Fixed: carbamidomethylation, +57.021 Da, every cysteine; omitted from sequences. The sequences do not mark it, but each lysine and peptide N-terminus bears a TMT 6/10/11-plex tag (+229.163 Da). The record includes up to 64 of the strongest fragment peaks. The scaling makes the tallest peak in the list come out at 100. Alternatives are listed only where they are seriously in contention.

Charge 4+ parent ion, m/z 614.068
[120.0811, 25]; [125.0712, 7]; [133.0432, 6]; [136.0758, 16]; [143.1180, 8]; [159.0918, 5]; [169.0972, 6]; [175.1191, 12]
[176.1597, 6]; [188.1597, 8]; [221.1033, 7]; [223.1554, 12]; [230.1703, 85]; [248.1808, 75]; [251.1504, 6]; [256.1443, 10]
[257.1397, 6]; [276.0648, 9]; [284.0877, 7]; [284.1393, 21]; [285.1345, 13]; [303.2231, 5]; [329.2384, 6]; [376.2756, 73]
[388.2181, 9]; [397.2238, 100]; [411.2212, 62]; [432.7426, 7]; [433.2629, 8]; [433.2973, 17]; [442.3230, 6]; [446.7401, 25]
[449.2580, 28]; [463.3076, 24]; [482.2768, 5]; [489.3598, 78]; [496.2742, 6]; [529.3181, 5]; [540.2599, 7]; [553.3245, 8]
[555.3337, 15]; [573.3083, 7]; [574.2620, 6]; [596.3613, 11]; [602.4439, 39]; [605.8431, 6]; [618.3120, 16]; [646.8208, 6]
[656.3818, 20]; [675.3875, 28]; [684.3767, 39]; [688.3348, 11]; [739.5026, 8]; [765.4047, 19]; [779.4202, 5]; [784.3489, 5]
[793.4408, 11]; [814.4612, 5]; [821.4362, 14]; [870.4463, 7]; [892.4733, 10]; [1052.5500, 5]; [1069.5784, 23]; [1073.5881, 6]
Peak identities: 376.2756 [y1]; 489.3598 [y2]; 602.4439 [y3]; 739.5026 [y4]; 555.3337 [b3]; 684.3767 [b4]; 821.4362 [b5]; 411.2212 [b5^2]; 892.4733 [b6]; 446.7401 [b6^2]; 496.2742 [b7^2]; 646.8208 [b10^2]; 784.3489 [b12^2]; 656.3818 [a4]; 793.4408 [a5]; 120.0811 [Imm-F]; 133.0432 [Imm-C(cam)]; 230.1703 [intact tag]
Sequence: Q(-nh3)LTEHAVEGDCDFHILK (favoured)
Precursor neutral mass: 2452.243 Da

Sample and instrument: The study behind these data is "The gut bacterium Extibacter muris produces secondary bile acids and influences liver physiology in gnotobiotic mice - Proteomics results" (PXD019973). Sample source (organism): Mus musculus. Conditions of this sample: material: liver. The sample was digested using trypsin. Run on Q Exactive HF.